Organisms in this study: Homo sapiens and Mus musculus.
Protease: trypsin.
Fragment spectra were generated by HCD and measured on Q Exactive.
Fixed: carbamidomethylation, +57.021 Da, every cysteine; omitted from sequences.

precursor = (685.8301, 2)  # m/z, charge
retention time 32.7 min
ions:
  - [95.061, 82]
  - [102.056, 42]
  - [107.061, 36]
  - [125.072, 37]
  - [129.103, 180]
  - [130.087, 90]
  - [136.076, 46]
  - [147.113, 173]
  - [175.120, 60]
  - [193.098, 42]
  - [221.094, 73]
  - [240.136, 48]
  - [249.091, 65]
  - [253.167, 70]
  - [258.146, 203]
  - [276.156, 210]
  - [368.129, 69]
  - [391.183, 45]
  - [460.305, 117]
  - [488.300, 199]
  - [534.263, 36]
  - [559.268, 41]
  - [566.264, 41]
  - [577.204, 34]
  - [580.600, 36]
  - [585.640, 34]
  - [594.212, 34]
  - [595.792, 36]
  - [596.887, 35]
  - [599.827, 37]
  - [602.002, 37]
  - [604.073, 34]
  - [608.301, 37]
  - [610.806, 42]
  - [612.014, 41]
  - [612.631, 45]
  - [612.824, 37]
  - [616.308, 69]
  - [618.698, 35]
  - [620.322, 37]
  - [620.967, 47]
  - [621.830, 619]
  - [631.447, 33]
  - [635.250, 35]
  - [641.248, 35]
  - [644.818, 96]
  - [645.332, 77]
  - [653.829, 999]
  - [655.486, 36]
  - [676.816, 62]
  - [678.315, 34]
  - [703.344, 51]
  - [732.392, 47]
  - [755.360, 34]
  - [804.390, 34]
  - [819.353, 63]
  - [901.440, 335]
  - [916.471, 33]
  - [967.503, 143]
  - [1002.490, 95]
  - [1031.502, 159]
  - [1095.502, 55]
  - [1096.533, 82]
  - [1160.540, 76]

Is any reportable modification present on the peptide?
Yes, list oxidation on M6 and oxidation on M8.

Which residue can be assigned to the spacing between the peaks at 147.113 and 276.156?
Taking the difference yields 129.043, in agreement with glutamate (E), residue mass 129.043.

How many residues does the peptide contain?
A total of 11 residues.

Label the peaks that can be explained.
147.113 y1, 276.156 y2, 391.183 y3, 488.300 b4, 732.392 b6, 1095.502 b9, 129.103 y1-H2O, 130.087 y1-NH3, 258.146 y2-H2O, 819.353 y7-CH4SO, 253.167 b2-NH3, 916.471 b8-CH4SO, 1031.502 b9-CH4SO, 1160.540 b10-CH4SO, 460.305 a4, 653.829 precursor-CH4SO++, 676.816 precursor-H2O++, 102.056 imm. E

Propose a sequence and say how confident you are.
* IRAFPM(ox)TM(ox)DEK - 99%